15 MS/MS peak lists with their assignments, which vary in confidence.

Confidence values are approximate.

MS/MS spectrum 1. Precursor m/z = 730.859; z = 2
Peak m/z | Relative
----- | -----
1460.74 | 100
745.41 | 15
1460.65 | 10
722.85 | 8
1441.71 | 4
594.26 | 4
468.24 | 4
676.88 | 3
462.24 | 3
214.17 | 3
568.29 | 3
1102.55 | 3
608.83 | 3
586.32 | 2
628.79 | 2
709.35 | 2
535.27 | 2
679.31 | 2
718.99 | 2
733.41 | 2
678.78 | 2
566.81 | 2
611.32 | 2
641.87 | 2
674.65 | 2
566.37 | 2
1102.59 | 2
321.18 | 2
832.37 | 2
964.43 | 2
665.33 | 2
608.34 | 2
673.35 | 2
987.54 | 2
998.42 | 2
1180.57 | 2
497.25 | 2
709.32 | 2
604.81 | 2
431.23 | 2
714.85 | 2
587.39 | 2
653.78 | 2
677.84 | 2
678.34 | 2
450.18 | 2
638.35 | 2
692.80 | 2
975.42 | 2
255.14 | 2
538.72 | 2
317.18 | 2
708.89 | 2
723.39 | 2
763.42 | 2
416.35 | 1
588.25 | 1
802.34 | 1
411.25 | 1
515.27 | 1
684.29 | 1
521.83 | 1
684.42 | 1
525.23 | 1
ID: NMLDNKAEEGIAR, weak, 60%
Neutral mass: 1459.703 Da
Fragment annotation: y(10) at 1102.55, b(5) at 588.25, y(12)-NH3++ at 665.33

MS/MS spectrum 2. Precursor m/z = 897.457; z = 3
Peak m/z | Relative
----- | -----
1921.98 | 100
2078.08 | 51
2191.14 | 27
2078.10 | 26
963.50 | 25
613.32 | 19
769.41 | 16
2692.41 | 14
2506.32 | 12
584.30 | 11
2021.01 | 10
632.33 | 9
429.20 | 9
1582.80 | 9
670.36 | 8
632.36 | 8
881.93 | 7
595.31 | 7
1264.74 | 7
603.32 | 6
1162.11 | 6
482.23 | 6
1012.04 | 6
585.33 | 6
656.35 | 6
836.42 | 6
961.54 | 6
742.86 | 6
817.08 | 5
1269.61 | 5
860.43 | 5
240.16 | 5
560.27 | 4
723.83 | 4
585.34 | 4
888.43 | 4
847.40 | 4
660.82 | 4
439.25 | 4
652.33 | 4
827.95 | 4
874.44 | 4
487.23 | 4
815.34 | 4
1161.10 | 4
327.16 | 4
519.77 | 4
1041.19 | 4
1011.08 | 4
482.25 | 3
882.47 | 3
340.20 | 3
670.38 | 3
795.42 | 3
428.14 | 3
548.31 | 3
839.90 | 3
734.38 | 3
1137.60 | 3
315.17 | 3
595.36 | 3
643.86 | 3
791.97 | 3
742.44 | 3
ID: ALGEELGVPLEVYGPEATMTGIC[+57.0215]KR, weak, 60%
Neutral mass: 2689.349 Da
Fragment annotation: y(12)++ at 660.82, y(17) at 1921.98, y(18) at 2021.01, y(19) at 2078.08, y(20) at 2191.14, y(22)+++ at 817.08, b(6) at 613.32, b(8) at 769.41, y(15)-H2O++ at 847.40, b(5)-H2O at 482.23, b(6)-H2O at 595.31, b(7)-H2O at 652.33, b(10)-H2O at 961.54, a(6) at 585.33, int(LGEE) at 429.20, int(VPLE) at 439.25

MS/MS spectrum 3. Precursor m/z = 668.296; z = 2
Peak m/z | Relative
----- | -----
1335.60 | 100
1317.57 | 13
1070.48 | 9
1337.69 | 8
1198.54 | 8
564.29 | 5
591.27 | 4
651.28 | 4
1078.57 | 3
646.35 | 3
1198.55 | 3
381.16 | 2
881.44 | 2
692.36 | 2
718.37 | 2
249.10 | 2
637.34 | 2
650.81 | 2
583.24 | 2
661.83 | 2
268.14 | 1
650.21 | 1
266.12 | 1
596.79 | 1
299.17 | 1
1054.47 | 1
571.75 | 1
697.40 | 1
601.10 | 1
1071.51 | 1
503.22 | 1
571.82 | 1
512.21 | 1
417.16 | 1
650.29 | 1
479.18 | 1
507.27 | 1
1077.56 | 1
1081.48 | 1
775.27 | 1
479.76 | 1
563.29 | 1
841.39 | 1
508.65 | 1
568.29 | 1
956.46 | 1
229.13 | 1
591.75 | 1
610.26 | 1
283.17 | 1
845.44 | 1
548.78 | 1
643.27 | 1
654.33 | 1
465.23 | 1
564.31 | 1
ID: HQDNNYGGFQR, strong, 90%
Theoretical neutral mass: 1334.5752 Da
Bond coverage: 6 of 10
Neutral mass: 1334.577 Da
Fragment annotation: y(4) at 507.27, y(5) at 564.29, y(7) at 841.39, y(9) at 1070.48, y(10) at 1198.54, b(3) at 381.16, y(10)-NH3++ at 591.27, b(2)-NH3 at 249.10

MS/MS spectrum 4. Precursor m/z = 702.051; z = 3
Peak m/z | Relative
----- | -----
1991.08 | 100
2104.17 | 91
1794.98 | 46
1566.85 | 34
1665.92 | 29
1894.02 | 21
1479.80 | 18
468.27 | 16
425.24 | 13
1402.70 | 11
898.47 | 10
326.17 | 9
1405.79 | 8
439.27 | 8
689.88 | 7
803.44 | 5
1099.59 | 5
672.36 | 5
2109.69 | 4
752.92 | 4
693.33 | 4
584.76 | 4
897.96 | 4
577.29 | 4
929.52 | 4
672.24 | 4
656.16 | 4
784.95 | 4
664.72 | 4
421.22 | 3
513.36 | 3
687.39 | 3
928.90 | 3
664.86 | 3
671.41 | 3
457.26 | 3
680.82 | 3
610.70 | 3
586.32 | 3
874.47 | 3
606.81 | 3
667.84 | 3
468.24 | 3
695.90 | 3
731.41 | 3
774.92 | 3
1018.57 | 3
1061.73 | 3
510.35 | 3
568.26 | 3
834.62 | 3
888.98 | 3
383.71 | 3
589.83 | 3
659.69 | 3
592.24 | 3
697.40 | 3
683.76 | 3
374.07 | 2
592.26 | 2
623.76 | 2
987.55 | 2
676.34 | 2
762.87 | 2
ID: IPVEVSTPSDRGSLVVPSHK, strong, 90%
Theoretical neutral mass: 2103.1324 Da
Bond coverage: 7 of 19
Neutral mass: 2103.131 Da
Fragment annotation: y(13)++ at 689.88, y(14) at 1479.80, y(15) at 1566.85, y(16) at 1665.92, y(17) at 1794.98, y(17)++ at 897.96, y(18) at 1894.02, y(19) at 1991.08, y(8)-NH3++ at 425.24, y(14)-H2O++ at 731.41, y(15)-H2O++ at 774.92, y(17)-H2O++ at 888.98, prec at 2104.17, int(PVE) at 326.17, int(VPSH) at 421.22

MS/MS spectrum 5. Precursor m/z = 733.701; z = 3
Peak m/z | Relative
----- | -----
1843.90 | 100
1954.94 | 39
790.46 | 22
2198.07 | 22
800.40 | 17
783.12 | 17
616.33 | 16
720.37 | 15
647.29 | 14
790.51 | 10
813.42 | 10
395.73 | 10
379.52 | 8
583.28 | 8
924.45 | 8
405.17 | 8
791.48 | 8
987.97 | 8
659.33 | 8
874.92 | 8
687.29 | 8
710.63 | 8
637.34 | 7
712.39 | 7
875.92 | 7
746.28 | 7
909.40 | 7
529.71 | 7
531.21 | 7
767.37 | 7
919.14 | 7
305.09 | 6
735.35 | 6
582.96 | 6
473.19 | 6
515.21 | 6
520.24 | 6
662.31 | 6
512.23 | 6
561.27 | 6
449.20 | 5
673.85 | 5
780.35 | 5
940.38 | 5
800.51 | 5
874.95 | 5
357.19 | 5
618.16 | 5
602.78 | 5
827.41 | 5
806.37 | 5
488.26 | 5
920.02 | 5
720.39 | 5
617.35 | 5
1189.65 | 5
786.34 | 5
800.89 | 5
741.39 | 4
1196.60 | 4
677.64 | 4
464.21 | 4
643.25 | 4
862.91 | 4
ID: LIEPFC[+57.0215]SGVYAGDPSKLSMK, weak, 60%
Neutral mass: 2198.081 Da
Fragment annotation: y(7) at 790.46, y(7)++ at 395.73, y(11) at 1196.60, y(14)++ at 720.37, y(15)++ at 800.40, y(17) at 1843.90, y(18)-H2O at 1954.94, int(PFC[+57.0215]) at 405.17

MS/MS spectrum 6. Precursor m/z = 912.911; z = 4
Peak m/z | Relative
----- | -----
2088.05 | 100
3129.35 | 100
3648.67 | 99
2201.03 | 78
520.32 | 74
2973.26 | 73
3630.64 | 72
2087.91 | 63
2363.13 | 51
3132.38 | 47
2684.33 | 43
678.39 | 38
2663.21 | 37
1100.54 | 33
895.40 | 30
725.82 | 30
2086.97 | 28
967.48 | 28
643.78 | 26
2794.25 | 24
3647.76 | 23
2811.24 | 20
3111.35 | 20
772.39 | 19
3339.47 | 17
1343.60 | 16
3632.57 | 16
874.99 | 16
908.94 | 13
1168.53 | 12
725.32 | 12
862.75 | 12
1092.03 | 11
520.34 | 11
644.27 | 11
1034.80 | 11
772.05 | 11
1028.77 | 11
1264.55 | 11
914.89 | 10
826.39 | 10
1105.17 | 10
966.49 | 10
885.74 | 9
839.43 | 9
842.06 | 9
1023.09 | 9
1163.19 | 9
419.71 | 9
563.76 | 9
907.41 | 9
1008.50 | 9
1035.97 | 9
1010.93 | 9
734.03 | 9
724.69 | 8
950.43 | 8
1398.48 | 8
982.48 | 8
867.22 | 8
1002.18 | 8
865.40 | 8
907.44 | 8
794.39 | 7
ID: QKGTEYPGTGEYNKVFDDGIYC[+57.0215]C[+57.0215]AGC[+57.0215]GTPLYK, weak, 60%
Neutral mass: 3647.615 Da
Fragment annotation: y(4) at 520.32, y(6) at 678.39, y(9) at 966.49, y(10)++ at 563.76, y(11)++ at 643.78, y(12)++ at 725.32, b(19) at 2086.97, b(20)++ at 1100.54, b(20)+++ at 734.03, b(21) at 2363.13, b(25) at 2811.24, b(28) at 3129.35, b(30) at 3339.47, b(20)-NH3++ at 1092.03, b(25)-NH3 at 2794.25, b(28)-H2O at 3111.35, prec at 3648.67

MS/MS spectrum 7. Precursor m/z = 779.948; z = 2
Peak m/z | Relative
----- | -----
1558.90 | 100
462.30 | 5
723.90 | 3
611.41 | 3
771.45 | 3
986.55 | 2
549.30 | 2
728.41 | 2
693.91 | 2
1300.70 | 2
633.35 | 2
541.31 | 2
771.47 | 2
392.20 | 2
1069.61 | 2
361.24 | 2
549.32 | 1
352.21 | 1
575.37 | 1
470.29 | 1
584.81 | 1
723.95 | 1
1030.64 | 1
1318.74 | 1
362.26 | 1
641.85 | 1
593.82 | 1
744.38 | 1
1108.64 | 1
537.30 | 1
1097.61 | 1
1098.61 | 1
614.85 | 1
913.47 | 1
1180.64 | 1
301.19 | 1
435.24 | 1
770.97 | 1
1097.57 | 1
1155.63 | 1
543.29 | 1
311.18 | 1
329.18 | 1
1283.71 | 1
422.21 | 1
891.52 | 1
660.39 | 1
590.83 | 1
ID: LQSEAVREAITTIK, strong, 90%
Theoretical neutral mass: 1557.8726 Da
Bond coverage: 6 of 13
Neutral mass: 1557.881 Da
Fragment annotation: y(3) at 361.24, y(4) at 462.30, y(5) at 575.37, y(9) at 1030.64, b(3) at 329.18, b(8) at 913.47, b(10) at 1097.61, b(10)++ at 549.30, y(12)-NH3 at 1300.70, b(11)-H2O at 1180.64, a(3) at 301.19, b(10) iso1 at 1098.61

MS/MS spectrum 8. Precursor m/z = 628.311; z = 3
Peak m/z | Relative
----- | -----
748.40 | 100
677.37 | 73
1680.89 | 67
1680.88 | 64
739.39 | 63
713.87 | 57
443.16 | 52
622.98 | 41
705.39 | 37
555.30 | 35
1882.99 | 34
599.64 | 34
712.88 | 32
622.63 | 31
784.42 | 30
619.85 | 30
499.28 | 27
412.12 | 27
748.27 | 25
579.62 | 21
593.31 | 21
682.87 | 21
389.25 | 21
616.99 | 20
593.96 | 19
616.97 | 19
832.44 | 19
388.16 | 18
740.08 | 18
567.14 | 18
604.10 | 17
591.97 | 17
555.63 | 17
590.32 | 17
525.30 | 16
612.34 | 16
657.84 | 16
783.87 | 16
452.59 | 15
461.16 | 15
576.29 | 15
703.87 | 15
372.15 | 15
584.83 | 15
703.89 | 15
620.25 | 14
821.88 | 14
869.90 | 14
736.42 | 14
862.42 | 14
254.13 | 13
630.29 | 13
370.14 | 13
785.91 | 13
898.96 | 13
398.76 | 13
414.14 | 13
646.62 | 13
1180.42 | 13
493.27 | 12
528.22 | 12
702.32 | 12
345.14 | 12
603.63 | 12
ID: SDNAAADAEKDGGPRRPR, weak, 60%
Neutral mass: 1881.911 Da
Fragment annotation: y(11)++ at 619.85, y(13)++ at 712.88, y(14)++ at 748.40, y(16) at 1680.88, y(13)-H2O++ at 703.87, y(14)-H2O++ at 739.39, b(4)-H2O at 370.14, prec-NH3+++ at 622.63, int(DNAA) at 372.15

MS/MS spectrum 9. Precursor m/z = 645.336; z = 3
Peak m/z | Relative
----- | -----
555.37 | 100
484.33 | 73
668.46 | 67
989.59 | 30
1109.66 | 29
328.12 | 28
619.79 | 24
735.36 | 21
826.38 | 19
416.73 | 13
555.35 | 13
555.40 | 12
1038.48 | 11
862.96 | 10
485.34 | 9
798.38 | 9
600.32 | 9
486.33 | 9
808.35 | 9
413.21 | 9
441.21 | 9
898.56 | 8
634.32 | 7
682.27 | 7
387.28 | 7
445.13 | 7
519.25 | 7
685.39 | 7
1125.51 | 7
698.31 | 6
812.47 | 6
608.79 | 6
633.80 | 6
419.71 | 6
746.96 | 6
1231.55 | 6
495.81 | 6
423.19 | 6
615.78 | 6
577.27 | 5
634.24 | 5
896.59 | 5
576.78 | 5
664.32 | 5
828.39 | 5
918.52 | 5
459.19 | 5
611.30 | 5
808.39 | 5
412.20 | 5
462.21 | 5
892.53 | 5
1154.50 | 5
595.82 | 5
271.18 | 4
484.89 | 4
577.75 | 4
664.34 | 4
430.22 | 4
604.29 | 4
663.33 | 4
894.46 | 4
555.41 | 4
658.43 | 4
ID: GNFKDTYPDDLLAPVLR, strong, 90%
Theoretical neutral mass: 1932.9945 Da
Bond coverage: 8 of 16
Neutral mass: 1932.986 Da
Fragment annotation: y(3) at 387.28, y(4) at 484.33, y(5) at 555.37, y(6) at 668.46, b(6) at 663.33, b(7) at 826.38, b(8)++ at 462.21, b(9) at 1038.48, b(11)++ at 633.80, y(2)-NH3 at 271.18, a(7) at 798.38, int(PDD) at 328.12, int(PDDL) at 441.21

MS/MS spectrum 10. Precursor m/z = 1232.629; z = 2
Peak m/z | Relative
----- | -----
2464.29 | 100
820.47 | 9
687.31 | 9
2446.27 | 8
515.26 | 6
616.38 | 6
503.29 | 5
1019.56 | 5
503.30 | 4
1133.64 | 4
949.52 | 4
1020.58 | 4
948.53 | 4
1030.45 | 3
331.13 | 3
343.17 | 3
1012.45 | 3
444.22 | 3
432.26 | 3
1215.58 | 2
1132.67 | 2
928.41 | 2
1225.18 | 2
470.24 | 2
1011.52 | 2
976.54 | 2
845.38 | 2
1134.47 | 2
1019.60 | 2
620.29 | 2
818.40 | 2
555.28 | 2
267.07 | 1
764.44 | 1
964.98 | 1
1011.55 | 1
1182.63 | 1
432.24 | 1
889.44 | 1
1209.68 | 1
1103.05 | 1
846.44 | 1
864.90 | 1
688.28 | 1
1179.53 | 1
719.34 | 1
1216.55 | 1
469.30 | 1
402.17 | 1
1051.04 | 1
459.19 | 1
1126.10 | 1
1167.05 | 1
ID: TNDLAGDGTTTSVVLAQGFIAEGVK, strong, 90%
Theoretical neutral mass: 2463.2493 Da
Bond coverage: 12 of 24
Neutral mass: 2463.243 Da
Fragment annotation: y(4) at 432.24, y(5) at 503.29, y(6) at 616.38, y(8) at 820.47, y(9) at 948.53, y(10) at 1019.56, y(11) at 1132.67, b(3) at 331.13, b(4) at 444.22, b(5) at 515.26, b(7) at 687.31, b(9) at 845.38, b(10)-H2O at 928.41, b(11)-NH3 at 1030.45, b(13)-H2O at 1215.58, b(13)-NH3 at 1216.55, prec at 2464.29

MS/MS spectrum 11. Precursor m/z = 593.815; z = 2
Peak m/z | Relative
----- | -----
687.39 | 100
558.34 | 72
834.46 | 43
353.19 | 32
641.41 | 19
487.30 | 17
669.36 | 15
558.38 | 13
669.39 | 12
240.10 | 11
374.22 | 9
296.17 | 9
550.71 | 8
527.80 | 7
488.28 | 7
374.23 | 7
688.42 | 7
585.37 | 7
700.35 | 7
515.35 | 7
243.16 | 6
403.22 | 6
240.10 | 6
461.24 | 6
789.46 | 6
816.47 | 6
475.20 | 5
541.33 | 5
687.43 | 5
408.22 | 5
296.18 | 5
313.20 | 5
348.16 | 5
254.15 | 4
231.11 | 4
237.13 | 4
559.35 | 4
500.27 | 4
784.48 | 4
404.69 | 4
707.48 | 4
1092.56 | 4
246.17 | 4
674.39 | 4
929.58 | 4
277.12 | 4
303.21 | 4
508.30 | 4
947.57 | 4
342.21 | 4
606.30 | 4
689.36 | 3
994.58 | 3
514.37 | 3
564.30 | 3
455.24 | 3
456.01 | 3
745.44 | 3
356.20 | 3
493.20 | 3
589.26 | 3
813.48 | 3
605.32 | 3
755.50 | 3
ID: [-17.0265]-QQLFEAIQAR, very strong, 99%
Theoretical neutral mass: 1185.6142 Da
Bond coverage: 6 of 9
Neutral mass: 1185.615 Da
Fragment annotation: y(3) at 374.22, y(4) at 487.30, y(5) at 558.34, y(6) at 687.39, y(7) at 834.46, b(2) at 240.10, b(3) at 353.19, b(6) at 700.35, int(FE) at 277.12, int(FEA) at 348.16, int(LFEA) at 461.24

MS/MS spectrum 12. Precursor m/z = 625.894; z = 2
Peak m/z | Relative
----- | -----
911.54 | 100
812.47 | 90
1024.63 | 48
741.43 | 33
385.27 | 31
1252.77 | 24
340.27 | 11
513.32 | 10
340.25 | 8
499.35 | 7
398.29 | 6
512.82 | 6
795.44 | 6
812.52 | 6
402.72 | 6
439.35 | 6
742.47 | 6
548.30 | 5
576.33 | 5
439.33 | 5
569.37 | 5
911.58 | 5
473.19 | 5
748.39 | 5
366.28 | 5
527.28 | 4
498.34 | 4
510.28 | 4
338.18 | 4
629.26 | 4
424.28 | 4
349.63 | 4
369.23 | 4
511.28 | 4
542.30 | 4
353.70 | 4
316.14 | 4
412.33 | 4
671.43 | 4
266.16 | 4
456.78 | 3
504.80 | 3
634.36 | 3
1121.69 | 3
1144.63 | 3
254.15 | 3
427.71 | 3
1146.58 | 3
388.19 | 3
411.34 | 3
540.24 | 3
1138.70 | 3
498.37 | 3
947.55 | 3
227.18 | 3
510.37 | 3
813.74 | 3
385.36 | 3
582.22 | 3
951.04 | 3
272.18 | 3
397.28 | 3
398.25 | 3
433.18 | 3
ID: IIIVANELPIR, very strong, 99%
Theoretical neutral mass: 1249.7758 Da
Bond coverage: 6 of 10
Neutral mass: 1249.773 Da
Fragment annotation: y(3) at 385.27, y(4) at 498.34, y(6) at 741.43, y(7) at 812.47, y(8) at 911.54, y(9) at 1024.63, y(9)++ at 512.82, b(2) at 227.18, b(3) at 340.27, b(4) at 439.33, b(5) at 510.37, y(7)-NH3 at 795.44, a(4) at 411.34

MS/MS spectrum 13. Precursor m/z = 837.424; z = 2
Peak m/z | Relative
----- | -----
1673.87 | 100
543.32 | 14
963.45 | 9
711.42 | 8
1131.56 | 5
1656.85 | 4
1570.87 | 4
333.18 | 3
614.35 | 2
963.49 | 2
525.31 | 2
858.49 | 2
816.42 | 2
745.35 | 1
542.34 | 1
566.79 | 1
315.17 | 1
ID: VSEEINQM[+15.9949]LAPLADK, weak, 60%
Neutral mass: 1672.833 Da
Fragment annotation: y(3) at 333.18, y(5) at 543.32, y(6) at 614.35, y(3)-H2O at 315.17, y(5)-H2O at 525.31

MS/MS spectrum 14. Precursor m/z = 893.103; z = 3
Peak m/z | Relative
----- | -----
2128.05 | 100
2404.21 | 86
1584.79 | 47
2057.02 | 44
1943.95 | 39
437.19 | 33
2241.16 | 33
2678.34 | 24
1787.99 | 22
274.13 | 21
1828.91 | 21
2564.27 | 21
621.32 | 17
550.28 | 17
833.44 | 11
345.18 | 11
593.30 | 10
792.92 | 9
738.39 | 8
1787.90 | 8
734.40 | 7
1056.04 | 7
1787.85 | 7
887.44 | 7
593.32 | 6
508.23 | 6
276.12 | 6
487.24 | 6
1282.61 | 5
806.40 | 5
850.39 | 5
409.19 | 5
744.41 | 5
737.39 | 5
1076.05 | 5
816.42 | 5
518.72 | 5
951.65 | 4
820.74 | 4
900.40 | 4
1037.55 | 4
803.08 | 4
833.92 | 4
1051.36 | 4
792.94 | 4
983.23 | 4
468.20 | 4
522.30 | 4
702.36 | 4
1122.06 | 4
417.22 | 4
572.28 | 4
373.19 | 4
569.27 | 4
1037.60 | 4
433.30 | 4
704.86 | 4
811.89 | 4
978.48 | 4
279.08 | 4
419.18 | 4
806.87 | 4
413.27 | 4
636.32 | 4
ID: LC[+57.0215]YIALDYEQELETAKTSSSVEK, strong, 90%
Theoretical neutral mass: 2676.2840 Da
Bond coverage: 11 of 22
Neutral mass: 2676.287 Da
Fragment annotation: y(6) at 636.32, y(7) at 737.39, y(10) at 1037.55, y(13)++ at 704.86, y(16) at 1828.91, y(17) at 1943.95, y(18) at 2057.02, y(19) at 2128.05, y(20) at 2241.16, y(21) at 2404.21, y(22) at 2564.27, y(22)++ at 1282.61, b(2) at 274.13, b(3) at 437.19, b(4) at 550.28, b(5) at 621.32, b(6) at 734.40, b(3)-H2O at 419.18, a(3) at 409.19, a(5) at 593.32, prec-NH3+++ at 887.44, int(C[+57.0215]YIA) at 508.23

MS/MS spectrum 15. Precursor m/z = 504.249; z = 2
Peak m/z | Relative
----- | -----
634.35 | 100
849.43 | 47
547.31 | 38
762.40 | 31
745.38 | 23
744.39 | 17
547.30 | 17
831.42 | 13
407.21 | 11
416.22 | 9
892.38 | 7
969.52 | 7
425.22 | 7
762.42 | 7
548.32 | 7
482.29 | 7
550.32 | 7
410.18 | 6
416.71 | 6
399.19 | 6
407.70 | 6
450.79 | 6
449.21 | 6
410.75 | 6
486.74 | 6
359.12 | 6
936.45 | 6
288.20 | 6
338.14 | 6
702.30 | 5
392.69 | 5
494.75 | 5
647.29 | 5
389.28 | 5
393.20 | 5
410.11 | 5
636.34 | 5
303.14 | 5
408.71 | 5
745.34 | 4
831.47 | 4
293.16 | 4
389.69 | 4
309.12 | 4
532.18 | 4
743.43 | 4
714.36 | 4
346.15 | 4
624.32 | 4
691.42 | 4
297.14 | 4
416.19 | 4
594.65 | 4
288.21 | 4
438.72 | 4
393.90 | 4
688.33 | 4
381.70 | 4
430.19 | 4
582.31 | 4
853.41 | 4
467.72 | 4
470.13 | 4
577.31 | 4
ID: ASSQSC[+57.0215]VLR, very strong, 99%
Theoretical neutral mass: 1006.4866 Da
Bond coverage: 5 of 8
Neutral mass: 1006.483 Da
Fragment annotation: y(2) at 288.20, y(4) at 547.30, y(6) at 762.40, y(6)++ at 381.70, y(7) at 849.43, y(7)++ at 425.22, y(8) at 936.45, y(6)-H2O at 744.39, y(6)-NH3 at 745.38, y(7)-H2O at 831.42, y(7)-H2O++ at 416.22, y(7)-NH3++ at 416.71

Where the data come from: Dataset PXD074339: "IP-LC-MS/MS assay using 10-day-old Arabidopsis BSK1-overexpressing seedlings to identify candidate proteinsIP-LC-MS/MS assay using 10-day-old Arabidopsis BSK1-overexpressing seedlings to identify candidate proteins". Taxonomy: Arabidopsis thaliana. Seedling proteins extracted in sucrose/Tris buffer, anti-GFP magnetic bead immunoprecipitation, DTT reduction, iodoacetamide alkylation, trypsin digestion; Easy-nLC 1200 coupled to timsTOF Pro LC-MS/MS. Recorded for this sample: material: seedlings; time: 10 days; extract: anti-GFP immunoprecipitation. The protein sample was treated with trypsin for digestion. Tandem mass spectra were obtained on timsTOF Pro by means of CID fragmentation.